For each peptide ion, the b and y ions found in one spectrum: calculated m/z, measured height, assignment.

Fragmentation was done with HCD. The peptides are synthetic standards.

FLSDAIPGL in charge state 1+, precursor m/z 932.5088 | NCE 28
261.160 110 b2 | 286.176 559 y3 | 348.192 60 b3
399.260 90 y4 | 463.219 140 b4 | 534.256 999 b5
647.340 290 b6

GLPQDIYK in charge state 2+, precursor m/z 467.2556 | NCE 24
147.113 20 y1 | 171.113 70 b2 | 382.203 999 y6^2+
423.260 10 y3 | 538.287 20 y4 | 666.346 30 y5
763.398 410 y6

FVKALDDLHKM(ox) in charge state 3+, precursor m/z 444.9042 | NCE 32
166.053 979 y1 | 216.107 250 y3^2+ | 247.144 260 b2
272.649 529 y4^2+ | 294.148 869 y2 | 330.163 200 y5^2+
431.207 999 y3 | 444.218 300 y7^2+ | 446.276 300 b4
479.737 390 y8^2+ | 543.784 879 y9^2+ | 544.291 849 y4
593.318 220 y10^2+ | 659.318 330 y5 | 774.345 450 y6
789.414 210 b7 | 887.429 390 y7 | 958.466 729 y8